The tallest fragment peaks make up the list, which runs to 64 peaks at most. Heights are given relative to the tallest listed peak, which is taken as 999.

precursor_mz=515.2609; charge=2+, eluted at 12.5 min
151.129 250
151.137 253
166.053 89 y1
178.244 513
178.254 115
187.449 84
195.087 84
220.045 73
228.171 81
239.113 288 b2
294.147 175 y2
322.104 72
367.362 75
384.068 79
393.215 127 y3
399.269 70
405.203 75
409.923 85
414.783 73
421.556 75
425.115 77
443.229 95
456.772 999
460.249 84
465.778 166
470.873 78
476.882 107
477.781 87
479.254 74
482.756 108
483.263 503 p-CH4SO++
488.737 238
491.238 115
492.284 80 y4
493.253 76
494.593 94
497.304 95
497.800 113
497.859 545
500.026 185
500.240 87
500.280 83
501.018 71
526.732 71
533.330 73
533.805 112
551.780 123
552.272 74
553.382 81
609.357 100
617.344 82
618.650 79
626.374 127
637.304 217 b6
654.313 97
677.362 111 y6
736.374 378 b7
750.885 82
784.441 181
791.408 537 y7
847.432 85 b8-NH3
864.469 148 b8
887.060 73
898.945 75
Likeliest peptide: THNNAVVKM(ox) - 99%
PTMs: oxidation on M9; Molecular formula: C42H72N14O14S; Protein's organism: Homo sapiens; Residues the ladder does not order: T1-H2, N4-A5

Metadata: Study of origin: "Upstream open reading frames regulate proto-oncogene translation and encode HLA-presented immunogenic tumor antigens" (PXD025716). Biological source: Homo sapiens. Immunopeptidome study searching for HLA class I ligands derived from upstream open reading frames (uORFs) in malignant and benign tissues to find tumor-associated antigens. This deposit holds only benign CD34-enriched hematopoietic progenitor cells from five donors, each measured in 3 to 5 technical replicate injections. Sample details: material: CD34-enriched hematopoietic progenitor cells from mobilized blood; clinical group: benign (no hematological malignancy); extract: HLA class I peptides (W6/32 immunoaffinity); method: nano-LC-MS/MS, Orbitrap Fusion Lumos, CID, positive. A protease was not used on the sample before the peptides were measured. Fragmentation was done with CID.